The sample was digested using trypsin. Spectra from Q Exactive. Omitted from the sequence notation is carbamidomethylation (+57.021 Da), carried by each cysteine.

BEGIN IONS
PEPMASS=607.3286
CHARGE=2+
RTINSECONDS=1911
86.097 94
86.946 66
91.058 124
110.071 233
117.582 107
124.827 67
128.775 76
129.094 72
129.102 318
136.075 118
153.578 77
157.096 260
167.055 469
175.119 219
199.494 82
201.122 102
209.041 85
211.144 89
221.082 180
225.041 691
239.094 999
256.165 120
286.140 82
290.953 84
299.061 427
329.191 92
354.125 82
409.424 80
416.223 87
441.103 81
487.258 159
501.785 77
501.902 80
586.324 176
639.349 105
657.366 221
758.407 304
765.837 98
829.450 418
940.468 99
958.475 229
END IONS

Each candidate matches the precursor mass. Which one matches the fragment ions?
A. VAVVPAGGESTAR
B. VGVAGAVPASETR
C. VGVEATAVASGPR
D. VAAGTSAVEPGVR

Choice C, VGVEATAVASGPR.

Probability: 99%
What each peak is:
y9: 829.450
a2: 129.102
y8: 758.407
b2: 157.096
y10: 958.475
y7: 657.366
y1: 175.119
y6: 586.324
y5: 487.258
b3: 256.165
y7-H2O: 639.349
y10-H2O: 940.468
y3: 329.191
y4: 416.223
int(GVE): 286.140